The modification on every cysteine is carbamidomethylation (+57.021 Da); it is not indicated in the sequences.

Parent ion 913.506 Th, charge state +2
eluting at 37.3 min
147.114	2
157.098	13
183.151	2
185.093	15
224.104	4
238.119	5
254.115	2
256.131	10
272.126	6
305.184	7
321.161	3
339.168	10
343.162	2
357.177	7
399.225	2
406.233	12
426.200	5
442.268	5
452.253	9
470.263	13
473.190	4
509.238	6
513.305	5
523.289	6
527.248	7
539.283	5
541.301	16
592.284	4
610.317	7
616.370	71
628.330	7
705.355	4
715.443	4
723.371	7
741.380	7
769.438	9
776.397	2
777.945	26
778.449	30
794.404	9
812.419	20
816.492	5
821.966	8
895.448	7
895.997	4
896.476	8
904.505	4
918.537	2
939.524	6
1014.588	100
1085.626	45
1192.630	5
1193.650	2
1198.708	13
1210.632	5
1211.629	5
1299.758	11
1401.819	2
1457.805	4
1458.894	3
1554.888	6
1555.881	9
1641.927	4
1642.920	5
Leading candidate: SPSPGTTLAPTTVPITSAK (high, 99%)
Modifications: none
Chemical formula: C80H136N20O28
Explained intensity: 82%
Protein's organism: Homo sapiens
Precursor neutral mass: 1824.997 Da
Explained peaks:
147.114	2 [y1]
157.098	13 [a2]
183.151	2 [unassigned]
185.093	15 [b2]
224.104	4 [unassigned]
238.119	5 [PGT-H2O internal]
254.115	2 [b3-H2O]
256.131	10 [PGT internal]
272.126	6 [b3]
305.184	7 [y3]
321.161	3 [unassigned]
339.168	10 [PSPG internal]
343.162	2 [SPGT internal]
357.177	7 [PGTT internal]
399.225	2 [PTTV internal]
406.233	12 [y4]
426.200	5 [b5]
442.268	5 [unassigned]
452.253	9 [unassigned]
470.263	13 [PGTTL internal]
473.190	4 [unassigned]
509.238	6 [b6-H2O]
513.305	5 [unassigned]
523.289	6 [unassigned]
527.248	7 [b6]
539.283	5 [unassigned]
541.301	16 [PGTTLA internal]
592.284	4 [unassigned]
610.317	7 [unassigned]
616.370	71 [y6]
628.330	7 [unassigned]
705.355	4 [unassigned]
715.443	4 [y7]
723.371	7 [b8-H2O]
741.380	7 [b8]
769.438	9 [y16-NH3²⁺]
776.397	2 [unassigned]
777.945	26 [y16²⁺]
778.449	30 [y16²⁺ isotope]
794.404	9 [b9-H2O]
812.419	20 [b9]
816.492	5 [y8]
821.966	8 [unassigned]
895.448	7 [unassigned]
895.997	4 [unassigned]
896.476	8 [unassigned]
904.505	4 [parent-H2O²⁺]
918.537	2 [unassigned]
939.524	6 [unassigned]
1014.588	100 [y10]
1085.626	45 [y11]
1192.630	5 [b13-H2O]
1193.650	2 [unassigned]
1198.708	13 [y12]
1210.632	5 [b13]
1211.629	5 [b13 isotope]
1299.758	11 [y13]
1401.819	2 [unassigned]
1457.805	4 [unassigned]
1458.894	3 [unassigned]
1554.888	6 [y16]
1555.881	9 [y16 isotope]
1641.927	4 [y17]
1642.920	5 [y17 isotope]

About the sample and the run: This one is from Homo sapiens. The spectra were recorded with HCD fragmentation.